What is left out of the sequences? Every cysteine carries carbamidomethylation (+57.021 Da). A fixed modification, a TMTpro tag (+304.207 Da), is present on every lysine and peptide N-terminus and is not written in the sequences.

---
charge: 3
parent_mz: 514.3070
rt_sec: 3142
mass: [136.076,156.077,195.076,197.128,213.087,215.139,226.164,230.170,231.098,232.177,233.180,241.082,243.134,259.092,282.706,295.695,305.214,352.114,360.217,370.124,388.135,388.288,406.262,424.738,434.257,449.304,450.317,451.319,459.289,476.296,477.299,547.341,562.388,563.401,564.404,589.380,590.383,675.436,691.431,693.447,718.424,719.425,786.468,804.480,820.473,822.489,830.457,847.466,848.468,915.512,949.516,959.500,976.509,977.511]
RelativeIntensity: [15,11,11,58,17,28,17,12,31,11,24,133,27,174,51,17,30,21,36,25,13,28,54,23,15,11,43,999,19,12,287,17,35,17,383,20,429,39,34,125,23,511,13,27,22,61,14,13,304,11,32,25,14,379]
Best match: TALEEEIK
Certainty: 99%
Modified residues: only the fixed ones; Formula: C56[13C]14H119N11[15N]4O22; Precursor error: -0.9 ppm; Bonds covered: 7 of 7; From protein: Ras GTPase-activating-like protein IQGAP2 (Iqgap2, Q3UQ44); Organism: Mus musculus; Observed mass: 1539.899 Da
Ions assigned: 215.139: int LE-CO, 226.164: y1++, 231.098: int EE-CO, 241.082: int EE-H2O, 243.134: int LE, 259.092: int EE, 282.706: y2++, 305.214: intact tag, 370.124: int EEE-H2O, 388.135: int EEE, 406.262: b1, 449.304: a2, 451.319: y1, 459.289: b2-H2O, 477.299: b2, 562.388: a3, 564.404: y2, 590.383: b3, 675.436: y3-H2O, 691.431: a4, 693.447: y3, 719.425: b4, 804.480: y4-H2O, 820.473: a5, 822.489: y4, 830.457: b5-H2O, 848.468: b5, 949.516: a6, 959.500: b6-H2O, 977.511: b6

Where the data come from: Sample from Mus musculus. Recorded for this sample: extract: streptavidin-enriched biotinylated proteins; fraction: fraction 3. Peptides were generated by digestion with trypsin. Fragmentation = HCD.